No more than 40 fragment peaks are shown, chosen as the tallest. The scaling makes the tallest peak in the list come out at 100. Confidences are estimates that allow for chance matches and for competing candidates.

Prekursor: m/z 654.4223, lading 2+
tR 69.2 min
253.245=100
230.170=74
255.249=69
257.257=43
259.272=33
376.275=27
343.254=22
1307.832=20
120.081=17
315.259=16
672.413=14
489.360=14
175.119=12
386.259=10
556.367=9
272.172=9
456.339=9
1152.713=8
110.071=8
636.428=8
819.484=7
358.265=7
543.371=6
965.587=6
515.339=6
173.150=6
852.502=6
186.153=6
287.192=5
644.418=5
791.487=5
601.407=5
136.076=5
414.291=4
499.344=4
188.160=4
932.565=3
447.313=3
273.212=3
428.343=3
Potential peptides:
  (tmt)-ILSEFIK(tmt), tentative
  (tmt)-ILSEFLK(tmt), tentative
Observed mass: 1306.830 Da
Peaks accounted for, taking the likeliest candidate: 376.275 y1, 489.360 y2, 636.428 y3, 852.502 y5, 965.587 y6, 343.254 b1, 456.339 b2, 543.371 b3, 672.413 b4, 819.484 b5, 932.565 b6, 358.265 y1-H2O, 315.259 a1, 428.343 a2, 644.418 a4, 791.487 a5, 1307.832 prec, 120.081 imm F, 230.170 whole tag

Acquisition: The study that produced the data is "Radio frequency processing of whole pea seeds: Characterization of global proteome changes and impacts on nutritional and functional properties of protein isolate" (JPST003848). The analysed material came from Lathyrus oleraceus subsp. oleraceus. Conditions of this sample: material: seed protein isolate. Digestion was done with trypsin. Which instrument? Q Exactive.